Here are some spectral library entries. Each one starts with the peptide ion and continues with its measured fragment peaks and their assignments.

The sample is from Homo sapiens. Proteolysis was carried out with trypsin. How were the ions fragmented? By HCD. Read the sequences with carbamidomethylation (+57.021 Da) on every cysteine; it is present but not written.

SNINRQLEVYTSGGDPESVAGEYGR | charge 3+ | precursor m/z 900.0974
x: 108.757 y: 5, x: 129.102 y: 7, x: 136.075 y: 37 assignment: immonium Y
x: 147.113 y: 7, x: 157.332 y: 6, x: 165.015 y: 31
x: 167.010 y: 7, x: 171.077 y: 11, x: 189.086 y: 9
x: 202.083 y: 10 assignment: b2, x: 215.385 y: 6, x: 227.102 y: 9
x: 234.931 y: 6, x: 242.113 y: 7, x: 264.049 y: 6
x: 310.226 y: 5, x: 314.134 y: 6 assignment: int. PES, x: 317.109 y: 9 assignment: int. SGGD
x: 340.076 y: 9, x: 346.174 y: 6, x: 385.150 y: 6
x: 395.203 y: 13 assignment: y3, x: 411.119 y: 7, x: 418.163 y: 7
x: 469.117 y: 8, x: 477.468 y: 6, x: 524.247 y: 7 assignment: y4
x: 532.754 y: 26 assignment: y10^2+, x: 581.268 y: 13 assignment: y5, x: 646.791 y: 8
x: 652.299 y: 39 assignment: y6, x: 679.632 y: 6, x: 725.335 y: 12
x: 739.850 y: 9, x: 775.862 y: 7, x: 826.453 y: 9 assignment: b7
x: 831.347 y: 8, x: 838.396 y: 24 assignment: y8, x: 955.494 y: 23 assignment: b8
x: 956.486 y: 23, x: 978.693 y: 13, x: 1005.517 y: 12
x: 1006.521 y: 20, x: 1046.502 y: 9 assignment: y10-18, x: 1048.510 y: 9
x: 1054.560 y: 49 assignment: b9, x: 1064.497 y: 85 assignment: y10, x: 1069.522 y: 52
x: 1070.523 y: 72, x: 1071.524 y: 100, x: 1199.569 y: 10
x: 1200.553 y: 24, x: 1217.620 y: 11 assignment: b10, x: 1218.594 y: 13
x: 1236.543 y: 10 assignment: y12, x: 1293.563 y: 28 assignment: y13, x: 1347.613 y: 9
x: 1627.485 y: 8, x: 1635.759 y: 10, x: 1636.725 y: 9
x: 1997.729 y: 8, x: 2042.084 y: 7, x: 2718.384 y: 31
How sure: 99%